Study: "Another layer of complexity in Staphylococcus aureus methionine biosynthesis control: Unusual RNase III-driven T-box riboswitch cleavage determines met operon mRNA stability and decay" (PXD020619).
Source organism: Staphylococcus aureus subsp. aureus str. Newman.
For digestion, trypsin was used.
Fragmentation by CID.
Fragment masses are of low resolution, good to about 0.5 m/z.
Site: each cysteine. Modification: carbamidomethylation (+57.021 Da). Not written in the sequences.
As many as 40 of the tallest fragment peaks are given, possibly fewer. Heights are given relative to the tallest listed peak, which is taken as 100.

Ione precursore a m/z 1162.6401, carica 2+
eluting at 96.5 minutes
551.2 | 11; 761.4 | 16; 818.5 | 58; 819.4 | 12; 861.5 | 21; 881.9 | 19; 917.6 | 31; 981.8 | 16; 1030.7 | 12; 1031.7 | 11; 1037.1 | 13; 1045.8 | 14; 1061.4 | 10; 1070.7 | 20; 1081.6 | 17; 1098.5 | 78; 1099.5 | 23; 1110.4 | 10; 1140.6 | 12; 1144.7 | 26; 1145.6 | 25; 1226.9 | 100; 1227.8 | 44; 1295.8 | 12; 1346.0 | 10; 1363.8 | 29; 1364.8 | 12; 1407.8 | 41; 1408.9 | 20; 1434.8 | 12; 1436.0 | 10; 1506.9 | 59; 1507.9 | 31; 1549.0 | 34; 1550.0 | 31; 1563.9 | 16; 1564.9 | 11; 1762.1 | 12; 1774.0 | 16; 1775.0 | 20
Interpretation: no peptide assigned
Observed mass: 2323.266 Da